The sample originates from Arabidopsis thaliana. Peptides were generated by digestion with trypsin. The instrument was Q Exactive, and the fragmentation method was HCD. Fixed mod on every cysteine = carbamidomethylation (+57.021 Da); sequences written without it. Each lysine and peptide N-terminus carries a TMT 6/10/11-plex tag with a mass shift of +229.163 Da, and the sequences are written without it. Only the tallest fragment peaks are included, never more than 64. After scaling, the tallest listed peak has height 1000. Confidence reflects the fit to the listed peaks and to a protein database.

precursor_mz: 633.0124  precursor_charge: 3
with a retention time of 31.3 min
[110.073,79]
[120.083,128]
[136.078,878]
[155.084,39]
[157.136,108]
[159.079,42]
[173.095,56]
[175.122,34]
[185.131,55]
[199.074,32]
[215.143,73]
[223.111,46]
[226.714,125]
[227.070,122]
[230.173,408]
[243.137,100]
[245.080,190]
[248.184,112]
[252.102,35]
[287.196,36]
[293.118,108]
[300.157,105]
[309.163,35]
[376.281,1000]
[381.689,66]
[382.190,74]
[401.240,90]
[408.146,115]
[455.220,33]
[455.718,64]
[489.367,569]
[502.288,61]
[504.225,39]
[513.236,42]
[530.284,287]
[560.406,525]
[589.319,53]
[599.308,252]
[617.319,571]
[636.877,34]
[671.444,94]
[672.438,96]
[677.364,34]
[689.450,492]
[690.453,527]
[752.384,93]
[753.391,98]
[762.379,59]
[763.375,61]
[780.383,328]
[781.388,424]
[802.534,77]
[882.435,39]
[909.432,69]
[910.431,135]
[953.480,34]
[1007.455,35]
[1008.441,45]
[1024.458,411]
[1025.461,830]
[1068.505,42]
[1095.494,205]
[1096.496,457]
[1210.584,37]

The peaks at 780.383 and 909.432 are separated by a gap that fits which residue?
A residue mass of 129.043, that of glutamate (E), matches the observed gap of 129.049.

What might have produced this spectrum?
GNESYEDAIEALK (firm)

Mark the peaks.
136.078 imm. Y; 157.136 internal-AI-CO; 185.131 internal-AI; 215.143 internal-IE-CO; 227.070 internal-ED-H2O; 230.173 tag ion; 243.137 internal-IE; 245.080 internal-ED; 287.196 b1; 293.118 internal-YE; 300.157 internal-DAI; 376.281 y1; 401.240 b2; 408.146 internal-YED; 489.367 y2; 502.288 a3; 530.284 b3; 560.406 y3; 589.319 a4; 599.308 b4-H2O; 617.319 b4; 671.444 y4-H2O; 689.450 y4; 752.384 a5; 762.379 b5-H2O; 780.383 b5; 802.534 y5; 909.432 b6; 1024.458 b7; 1095.494 b8

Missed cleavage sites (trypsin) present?
Zero missed sites.

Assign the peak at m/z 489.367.
The signal at m/z 489.367 is annotated y2: the last 2 residues (LK), charge 1+.